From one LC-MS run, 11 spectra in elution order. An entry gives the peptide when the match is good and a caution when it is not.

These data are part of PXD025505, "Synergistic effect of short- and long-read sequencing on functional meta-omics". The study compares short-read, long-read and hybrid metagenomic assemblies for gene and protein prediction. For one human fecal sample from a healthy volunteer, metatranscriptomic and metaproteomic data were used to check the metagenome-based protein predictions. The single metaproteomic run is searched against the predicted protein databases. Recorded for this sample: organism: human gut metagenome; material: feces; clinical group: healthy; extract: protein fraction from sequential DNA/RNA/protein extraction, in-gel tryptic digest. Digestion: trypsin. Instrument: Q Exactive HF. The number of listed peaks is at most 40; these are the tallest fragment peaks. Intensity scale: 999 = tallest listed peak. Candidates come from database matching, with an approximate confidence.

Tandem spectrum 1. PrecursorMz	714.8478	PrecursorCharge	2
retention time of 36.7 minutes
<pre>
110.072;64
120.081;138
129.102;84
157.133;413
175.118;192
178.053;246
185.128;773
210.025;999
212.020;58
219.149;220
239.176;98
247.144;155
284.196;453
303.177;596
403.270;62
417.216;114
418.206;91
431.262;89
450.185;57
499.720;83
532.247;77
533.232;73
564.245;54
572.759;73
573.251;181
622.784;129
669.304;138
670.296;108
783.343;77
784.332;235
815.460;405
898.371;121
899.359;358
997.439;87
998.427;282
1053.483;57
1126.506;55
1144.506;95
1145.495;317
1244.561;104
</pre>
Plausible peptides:
- ALVFVDNHDN(+0.98)QR (0.85)
- ALVFVDN(+0.98)HDNQR (0.10)
Same sequence; the site is what is uncertain.
Assignments (best match): {"b2": 185.128, "y2": 303.177, "b3": 284.196, "a2": 157.133, "y7": 899.359, "y9": 1145.495, "y8": 998.427, "y6": 784.332, "internal-VF-CO": 219.149, "y1": 175.118, "y9++": 573.251, "internal-VF": 247.144, "imm F": 120.081, "y10++": 622.784, "y5": 670.296, "y10": 1244.561, "y3": 418.206, "b4": 431.262, "y8++": 499.720, "y4": 533.232, "imm H": 110.072, "a4": 403.270, "y7++": 450.185, "b10": 1126.506, "y9-H2O++": 564.245}

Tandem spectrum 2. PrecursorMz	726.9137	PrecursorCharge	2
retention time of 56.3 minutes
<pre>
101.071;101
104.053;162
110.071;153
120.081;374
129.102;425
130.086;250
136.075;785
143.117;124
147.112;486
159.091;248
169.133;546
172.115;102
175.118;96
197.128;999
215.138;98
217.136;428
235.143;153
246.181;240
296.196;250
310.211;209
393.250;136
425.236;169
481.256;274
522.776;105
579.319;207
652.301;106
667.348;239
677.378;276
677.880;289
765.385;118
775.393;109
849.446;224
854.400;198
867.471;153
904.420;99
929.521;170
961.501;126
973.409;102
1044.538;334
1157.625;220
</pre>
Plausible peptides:
- VPVLN(+0.98)GHTAAVFVK (0.99)
Assignments: {"b2": 197.128, "a2": 169.133, "y1": 147.112, "y1-H2O": 129.102, "imm F": 120.081, "y10": 1044.538, "y13++ 13C": 677.880, "y13++": 677.378, "b10++": 481.256, "y1-NH3": 130.086, "b3": 296.196, "y2": 246.181, "y11": 1157.625, "internal-PVL": 310.211, "y11++": 579.319, "y9": 929.521, "internal-PVLN(+0.98)": 425.236, "imm H": 110.071, "y3": 393.250, "b10": 961.501, "y10++": 522.776}

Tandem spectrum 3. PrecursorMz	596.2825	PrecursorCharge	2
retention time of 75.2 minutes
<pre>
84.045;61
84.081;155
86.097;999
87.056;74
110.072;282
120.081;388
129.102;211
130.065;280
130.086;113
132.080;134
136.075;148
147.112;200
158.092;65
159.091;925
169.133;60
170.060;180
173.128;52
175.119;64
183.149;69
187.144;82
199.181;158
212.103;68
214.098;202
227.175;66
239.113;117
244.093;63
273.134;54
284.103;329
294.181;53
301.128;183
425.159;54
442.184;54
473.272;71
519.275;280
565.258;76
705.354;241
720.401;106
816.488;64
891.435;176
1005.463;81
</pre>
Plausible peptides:
- WNWWGS(+27.99)TVK (0.45)
- WNWWGST(+27.99)VK (0.45)
Same sequence; the site is what is uncertain.
Assignments (best match): {"imm W": 159.091, "b2-NH3": 284.103, "y5": 519.275, "y6": 705.354, "y1-H2O": 129.102, "y1": 147.112, "b2": 301.128, "y7": 891.435, "imm K-NH3": 84.081, "y1-NH3": 130.086, "imm N": 87.056, "a2": 273.134}

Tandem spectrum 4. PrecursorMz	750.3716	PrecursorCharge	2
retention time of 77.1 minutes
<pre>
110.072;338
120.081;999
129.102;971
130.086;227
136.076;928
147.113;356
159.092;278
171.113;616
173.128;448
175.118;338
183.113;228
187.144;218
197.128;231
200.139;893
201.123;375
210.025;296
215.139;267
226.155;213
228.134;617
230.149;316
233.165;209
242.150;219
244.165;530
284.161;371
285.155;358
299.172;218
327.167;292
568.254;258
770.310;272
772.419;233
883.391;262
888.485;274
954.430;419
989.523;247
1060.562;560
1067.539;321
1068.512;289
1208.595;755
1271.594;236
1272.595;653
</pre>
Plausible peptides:
- NIGFIALSDGGC(+57.02)FK with an M+1 precursor (0.99)
Assignments: {"imm F": 120.081, "y1-H2O": 129.102, "a2": 200.139, "y12 13C": 1272.595, "b2": 228.134, "y9": 954.430, "b3": 285.155, "y1": 147.113, "y7": 770.310, "y8": 883.391, "y5": 568.254, "y12": 1271.594, "y1-NH3": 130.086}

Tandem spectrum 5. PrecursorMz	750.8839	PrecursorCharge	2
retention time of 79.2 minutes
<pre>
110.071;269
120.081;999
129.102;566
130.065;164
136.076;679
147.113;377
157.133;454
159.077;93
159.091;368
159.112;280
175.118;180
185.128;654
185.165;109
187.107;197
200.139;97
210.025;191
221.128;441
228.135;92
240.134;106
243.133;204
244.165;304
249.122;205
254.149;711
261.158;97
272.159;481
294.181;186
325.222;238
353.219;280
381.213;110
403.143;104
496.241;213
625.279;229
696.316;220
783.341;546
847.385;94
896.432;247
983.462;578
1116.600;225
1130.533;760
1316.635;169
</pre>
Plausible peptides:
- LASVFSLSAEDFSK (0.98)
Assignments: {"imm F": 120.081, "y10": 1130.533, "b3-H2O": 254.149, "b2": 185.128, "y9": 983.462, "y1-H2O": 129.102, "y7": 783.341, "b3": 272.159, "a2": 157.133, "y1": 147.113, "a3": 244.165, "b4-H2O": 353.219, "internal-SV-CO": 159.112, "y8": 896.432, "y5": 625.279, "y6": 696.316, "y4": 496.241, "internal-SV": 187.107, "y12": 1316.635, "y3": 381.213, "internal-SAED": 403.143, "internal-AS": 159.077}

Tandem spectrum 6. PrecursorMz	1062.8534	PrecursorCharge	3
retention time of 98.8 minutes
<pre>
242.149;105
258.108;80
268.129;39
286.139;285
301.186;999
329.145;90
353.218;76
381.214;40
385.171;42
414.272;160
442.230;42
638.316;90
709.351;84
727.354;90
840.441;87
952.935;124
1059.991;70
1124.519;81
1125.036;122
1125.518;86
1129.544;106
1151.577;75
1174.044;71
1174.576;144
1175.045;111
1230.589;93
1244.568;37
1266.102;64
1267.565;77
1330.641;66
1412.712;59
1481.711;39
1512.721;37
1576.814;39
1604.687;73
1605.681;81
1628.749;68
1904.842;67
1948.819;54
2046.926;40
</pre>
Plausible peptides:
- EGVIQEALVETIGC(+57.02)SGMTHSAAM(+15.99)AAEILPGK (0.85)
Assignments: {"y3": 301.186, "b3": 286.139, "y4": 414.272, "y19++": 952.935, "internal-IQ": 242.149, "y24++": 1230.589, "b7": 727.354, "internal-QEA": 329.145, "b6-H2O": 638.316, "b8": 840.441, "b7-H2O": 709.351, "y22++": 1124.519, "internal-QE": 258.108, "b11-H2O": 1151.577, "y23++": 1174.044, "y21++": 1059.991, "y19": 1904.842, "y26++": 1330.641, "b25++": 1266.102, "y14": 1412.712, "internal-IQEA": 442.230, "b4-H2O": 381.214, "b3-H2O": 268.129, "b14-H2O": 1481.711}

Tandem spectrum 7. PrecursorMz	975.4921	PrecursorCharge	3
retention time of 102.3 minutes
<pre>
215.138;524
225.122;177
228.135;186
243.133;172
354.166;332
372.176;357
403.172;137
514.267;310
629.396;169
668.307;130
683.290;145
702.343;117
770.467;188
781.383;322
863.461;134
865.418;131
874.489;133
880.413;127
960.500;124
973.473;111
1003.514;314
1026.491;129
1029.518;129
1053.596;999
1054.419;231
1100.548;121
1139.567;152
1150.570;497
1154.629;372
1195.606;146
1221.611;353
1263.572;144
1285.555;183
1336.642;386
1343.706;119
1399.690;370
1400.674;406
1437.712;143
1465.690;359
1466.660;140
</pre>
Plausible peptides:
- VFGEWSN(+0.98)AYPFSVTAITPDAPVITNVK (0.45)
- VFGEWSNAYPFSVTAITPDAPVITNVK with an M+1 precursor (0.10)
The 1 Da shift has two readings: isotope or deamidation.
Assignments (best match): {"y10": 1053.596, "y11": 1154.629, "y7": 770.467}

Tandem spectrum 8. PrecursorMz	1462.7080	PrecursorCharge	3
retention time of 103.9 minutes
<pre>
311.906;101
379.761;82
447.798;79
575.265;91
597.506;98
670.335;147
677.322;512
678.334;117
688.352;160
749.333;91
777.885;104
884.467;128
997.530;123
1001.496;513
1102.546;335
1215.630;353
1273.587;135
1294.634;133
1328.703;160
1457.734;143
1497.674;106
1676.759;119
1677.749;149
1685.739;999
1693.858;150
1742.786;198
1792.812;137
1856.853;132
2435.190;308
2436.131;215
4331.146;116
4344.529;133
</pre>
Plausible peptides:
- TTDVTGIITLPEGTEMC(+57.02)MPGDNVQMHVELLTPVAMEEGLR with an M+1 precursor (0.60)
Assignments: {"y30++": 1685.739, "y9": 1001.496, "y11": 1215.630, "y10": 1102.546, "y22": 2435.190, "y12": 1328.703, "b7": 688.352, "y15": 1693.858, "b7-H2O": 670.335, "y13": 1457.734, "y32++": 1792.812, "b9-H2O": 884.467, "b10-H2O": 997.530, "y30-H2O++": 1676.759, "b6": 575.265}

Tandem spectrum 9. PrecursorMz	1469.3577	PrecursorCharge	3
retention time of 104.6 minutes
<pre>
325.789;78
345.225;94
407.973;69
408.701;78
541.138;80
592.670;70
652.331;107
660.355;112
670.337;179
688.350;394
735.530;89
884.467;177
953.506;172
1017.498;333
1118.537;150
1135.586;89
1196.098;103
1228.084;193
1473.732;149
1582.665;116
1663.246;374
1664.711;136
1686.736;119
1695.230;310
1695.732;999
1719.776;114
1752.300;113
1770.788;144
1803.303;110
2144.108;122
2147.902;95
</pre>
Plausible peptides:
- TTDVTGIITLPEGTEMC(+57.02)MPGDN(+0.98)VMMHVELLTPVAM(+15.99)EEGLR with an M+1 precursor (0.60)
Assignments: {"y30++": 1695.732, "b7": 688.350, "y9": 1017.498, "y22++": 1228.084, "b7-H2O": 670.337, "b9-H2O": 884.467, "y9-CH4SO": 953.506, "y10": 1118.537, "y13": 1473.732, "y30-H2O++": 1686.736, "y31++": 1752.300, "a7": 660.355, "y3": 345.225}

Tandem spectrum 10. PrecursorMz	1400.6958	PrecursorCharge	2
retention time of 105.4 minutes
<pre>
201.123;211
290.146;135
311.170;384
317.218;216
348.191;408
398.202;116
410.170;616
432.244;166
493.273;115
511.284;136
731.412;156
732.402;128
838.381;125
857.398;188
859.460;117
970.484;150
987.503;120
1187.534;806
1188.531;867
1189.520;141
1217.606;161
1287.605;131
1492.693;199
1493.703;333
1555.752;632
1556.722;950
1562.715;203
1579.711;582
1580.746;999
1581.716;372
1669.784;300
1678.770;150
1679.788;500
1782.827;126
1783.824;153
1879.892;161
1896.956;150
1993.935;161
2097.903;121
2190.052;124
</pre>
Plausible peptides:
- TVFFDPVNSLVSGSMTEQ(+0.98)QWIDGIK with an M+1 precursor (0.85)
- TVFFDPVNSLVSGSMTEQQ(+0.98)WIDGIK with an M+1 precursor (0.05)
Assignments (best match): {"y14": 1580.746, "internal-FFD": 410.170, "y15": 1679.788, "b3": 348.191, "internal-PVN": 311.170, "y13": 1493.703, "y3": 317.218, "b2": 201.123, "y14-H2O": 1562.715, "y4": 432.244, "y18": 1993.935, "y22-H2O++": 1217.606, "y17": 1879.892, "y6": 731.412, "y8-H2O": 970.484, "internal-PVNSL": 511.284, "y20": 2190.052, "y7": 859.460, "internal-PVNS": 398.202}

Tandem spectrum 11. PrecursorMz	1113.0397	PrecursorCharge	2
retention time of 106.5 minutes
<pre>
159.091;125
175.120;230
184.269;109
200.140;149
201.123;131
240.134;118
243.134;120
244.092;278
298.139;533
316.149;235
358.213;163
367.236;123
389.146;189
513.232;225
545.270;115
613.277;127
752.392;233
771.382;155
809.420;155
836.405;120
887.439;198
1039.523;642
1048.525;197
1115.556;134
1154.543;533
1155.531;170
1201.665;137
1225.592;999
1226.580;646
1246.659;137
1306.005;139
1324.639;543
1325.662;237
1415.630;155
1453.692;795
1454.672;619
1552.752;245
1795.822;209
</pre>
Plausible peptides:
- DSLLDQVEVADWTTSEFIR with an M+1 precursor (0.99)
Assignments: {"y10": 1225.592, "y12": 1453.692, "y8": 1039.523, "b13-H2O": 1454.672, "y11": 1324.639, "b3-H2O": 298.139, "y9": 1154.543, "internal-DQ": 244.092, "y13": 1552.752, "b3": 316.149, "y6": 752.392, "y1": 175.120, "y15": 1795.822, "b7": 771.382, "internal-SL": 201.123, "imm W": 159.091, "y7-NH3": 836.405}